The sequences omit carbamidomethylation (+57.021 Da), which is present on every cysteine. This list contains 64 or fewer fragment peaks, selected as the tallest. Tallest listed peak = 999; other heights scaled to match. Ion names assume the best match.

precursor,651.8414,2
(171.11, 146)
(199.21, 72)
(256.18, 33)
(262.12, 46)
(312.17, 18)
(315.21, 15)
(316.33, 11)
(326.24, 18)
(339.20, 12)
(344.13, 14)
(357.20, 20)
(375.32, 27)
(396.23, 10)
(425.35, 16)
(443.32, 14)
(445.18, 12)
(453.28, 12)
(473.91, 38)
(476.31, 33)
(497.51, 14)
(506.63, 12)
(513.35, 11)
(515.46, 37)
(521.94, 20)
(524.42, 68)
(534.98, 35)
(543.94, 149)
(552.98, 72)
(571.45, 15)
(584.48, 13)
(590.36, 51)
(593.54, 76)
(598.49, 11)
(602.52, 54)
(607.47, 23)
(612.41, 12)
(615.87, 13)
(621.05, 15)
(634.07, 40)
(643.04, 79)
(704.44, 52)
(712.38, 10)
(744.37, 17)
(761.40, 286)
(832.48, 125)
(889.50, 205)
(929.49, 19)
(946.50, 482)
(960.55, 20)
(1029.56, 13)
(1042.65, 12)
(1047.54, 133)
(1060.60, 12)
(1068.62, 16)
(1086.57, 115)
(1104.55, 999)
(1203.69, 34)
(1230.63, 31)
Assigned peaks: y2 262.12; y3 375.32; y10^2 473.91; y4 476.31; b7-H2O 524.42; y5 590.36; y13^2 602.52; p-H2O^2 643.04; y6 704.44; y7 761.40; y8 832.48; y9 889.50; y10 946.50; y13 1203.69
Sequences that fit:
- VIGSGGAGNNTISR: very strong, 99%
Mods: none
Molecular formula: C52H91N19O20
Calculated mass: 1301.6688 Da
Error: -0.4 ppm
Intensity explained: 40%
Measured neutral mass: 1301.668 Da

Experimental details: Experimental condition: run type: fraction series; organism: Candidatus Nanohaloarchaeum antarcticus with Halorubrum lacusprofundi (enrichment co-culture); material: cells (whole cell protein extract); extract: SDS-PAGE gel slice, in-gel trypsin digest; fraction: gel slice below 52 kDa. Digestion enzyme: trypsin. Measured on Orbitrap Fusion Lumos. Fragments were measured at unit resolution, so match them within 0.5 m/z.